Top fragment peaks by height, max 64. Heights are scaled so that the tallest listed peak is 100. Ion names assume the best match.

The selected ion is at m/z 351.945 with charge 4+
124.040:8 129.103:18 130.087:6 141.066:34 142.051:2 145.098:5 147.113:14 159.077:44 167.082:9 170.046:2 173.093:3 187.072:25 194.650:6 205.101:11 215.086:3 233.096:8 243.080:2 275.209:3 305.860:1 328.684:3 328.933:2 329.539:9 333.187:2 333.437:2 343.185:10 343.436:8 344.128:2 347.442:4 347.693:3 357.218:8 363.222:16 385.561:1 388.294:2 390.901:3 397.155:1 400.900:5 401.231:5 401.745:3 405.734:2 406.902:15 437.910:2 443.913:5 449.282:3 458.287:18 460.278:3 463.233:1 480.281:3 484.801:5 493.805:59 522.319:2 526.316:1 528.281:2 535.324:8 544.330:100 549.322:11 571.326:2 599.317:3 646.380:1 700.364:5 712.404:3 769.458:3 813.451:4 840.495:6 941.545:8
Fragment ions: 129.10: y(1)-H2O; 130.09: y(1)-NH3; 145.10: internal TA-CO; 147.11: y(1); 159.08: a(2); 173.09: internal TA; 187.07: b(2); 194.65: y(3)++; 205.10: internal MT-CO; 215.09: internal MT-H2O; 233.10: internal MT; 275.21: y(2); 305.86: y(7)+++; 329.54: y(8)+++; 347.44: precursor-H2O++++; 347.69: precursor-H2O++++ M+1; 363.22: y(9)+++; 388.29: y(3); 401.75: y(6)++; 406.90: y(10)+++; 449.28: y(7)-H2O++; 458.29: y(7)++; 484.80: y(8)-H2O++; 493.81: y(8)++; 528.28: internal LREE; 535.32: y(9)-H2O++; 544.33: y(9)++; 646.38: y(5)
Proposed peptide: GEMTALREELKK (0.99)
Modified residues: none; Molecular formula: C59H105N17O20S; Monoisotopic mass: 1403.7442 Da; Matched intensity: 70%; Backbone bonds with an ion: 9 of 11; Protein match: Cytoplasmic dynein 1 heavy chain 1 (DYNC1H1, Q14204); Precursor neutral mass: 1403.751 Da; Residues whose order the peaks leave open: G1-E2

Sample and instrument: The sample derives from Homo sapiens. The digest was prepared with trypsin. These are HCD spectra.